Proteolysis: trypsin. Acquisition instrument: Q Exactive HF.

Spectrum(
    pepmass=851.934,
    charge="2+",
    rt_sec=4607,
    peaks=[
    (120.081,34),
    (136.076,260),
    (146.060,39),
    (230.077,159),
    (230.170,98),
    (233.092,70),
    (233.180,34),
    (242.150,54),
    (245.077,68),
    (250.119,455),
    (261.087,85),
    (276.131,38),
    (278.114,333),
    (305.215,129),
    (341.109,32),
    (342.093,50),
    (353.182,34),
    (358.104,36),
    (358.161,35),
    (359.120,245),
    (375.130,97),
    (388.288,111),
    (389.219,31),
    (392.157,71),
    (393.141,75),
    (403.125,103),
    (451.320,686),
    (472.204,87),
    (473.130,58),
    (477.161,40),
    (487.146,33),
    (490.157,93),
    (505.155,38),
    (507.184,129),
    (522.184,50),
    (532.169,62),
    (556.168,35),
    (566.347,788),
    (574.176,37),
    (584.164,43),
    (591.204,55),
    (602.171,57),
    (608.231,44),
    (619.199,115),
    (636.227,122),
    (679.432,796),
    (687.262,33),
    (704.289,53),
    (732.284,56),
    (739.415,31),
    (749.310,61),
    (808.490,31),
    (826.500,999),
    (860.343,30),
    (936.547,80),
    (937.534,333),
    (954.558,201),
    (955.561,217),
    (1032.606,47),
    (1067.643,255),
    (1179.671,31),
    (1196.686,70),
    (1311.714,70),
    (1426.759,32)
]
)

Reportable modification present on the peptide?
Yes. What should be reported: a TMTpro tag on K11.

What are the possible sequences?
NYNDELQFLDK[TMTpro] (firm, 99%)

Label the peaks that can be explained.
m/z 120.081: imm. F
m/z 136.076: imm. Y
m/z 230.077: int ND
m/z 242.150: int LQ
m/z 245.077: int DE
m/z 250.119: a2
m/z 261.087: b2-NH3
m/z 278.114: b2
m/z 305.215: cleaved tag
m/z 341.109: int NDE-H2O
m/z 358.161: int DEL
m/z 359.120: int NDE
m/z 375.130: b3-NH3
m/z 389.219: int LQF
m/z 392.157: b3
m/z 393.141: int YND
m/z 451.320: y1
m/z 472.204: int NDEL
m/z 490.157: b4-NH3
m/z 507.184: b4
m/z 522.184: int YNDE
m/z 566.347: y2
m/z 608.231: a5
m/z 619.199: b5-NH3
m/z 636.227: b5
m/z 679.432: y3
m/z 732.284: b6-NH3
m/z 749.310: b6
m/z 808.490: y4-H2O
m/z 826.500: y4
m/z 860.343: b7-NH3
m/z 936.547: y5-H2O
m/z 937.534: y5-NH3
m/z 954.558: y5
m/z 955.561: y5+i
m/z 1067.643: y6
m/z 1196.686: y7
m/z 1311.714: y8

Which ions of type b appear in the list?
b2, b3, b4, b5 and b6.

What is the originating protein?
RNA-splicing ligase RtcB homolog (Rtcb, Q6AYT3), residues 4 to 14.

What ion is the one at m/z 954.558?
m/z 954.558 = y5; the last 5 residues (QFLDK), charge 1+.

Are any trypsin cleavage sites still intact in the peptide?
None present.